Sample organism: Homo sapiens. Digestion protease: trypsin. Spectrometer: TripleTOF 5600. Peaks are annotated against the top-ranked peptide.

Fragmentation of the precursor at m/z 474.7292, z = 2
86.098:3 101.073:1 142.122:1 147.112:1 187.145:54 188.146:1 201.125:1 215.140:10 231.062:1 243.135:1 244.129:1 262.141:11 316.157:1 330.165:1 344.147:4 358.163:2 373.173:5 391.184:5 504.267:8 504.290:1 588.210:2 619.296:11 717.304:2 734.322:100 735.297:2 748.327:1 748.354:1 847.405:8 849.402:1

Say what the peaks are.
147.112: y1 +K; 262.141: y2 +D; 391.184: y3 +E; 504.267: y4 +L; 619.296: y5 +D; 734.322: y6 +D; 847.405: y7 +I; 215.140: b2 +TI; 330.165: b3 +D; 244.129: y2-18; 373.173: y3-18; 717.304: y6-17; 187.145: a2; 231.062: int. DD; 243.135: int. LE; 344.147: int. IDD; 358.163: int. DLE; 86.098: immonium L/I; 188.146: a2 isotope

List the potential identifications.
TIDDLEDK
Certainty: confident

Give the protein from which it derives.
Isoform 2 of Tropomyosin alpha-3 chain (TPM3, P06753-2), residues 216 to 223.

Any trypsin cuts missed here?
No.

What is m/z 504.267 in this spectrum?
The peak at m/z 504.267 is y4: the last 4 residues (LEDK), charge 1+.

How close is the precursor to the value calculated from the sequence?
The calculated value is m/z 474.7297, and the resulting error is -1.0 ppm.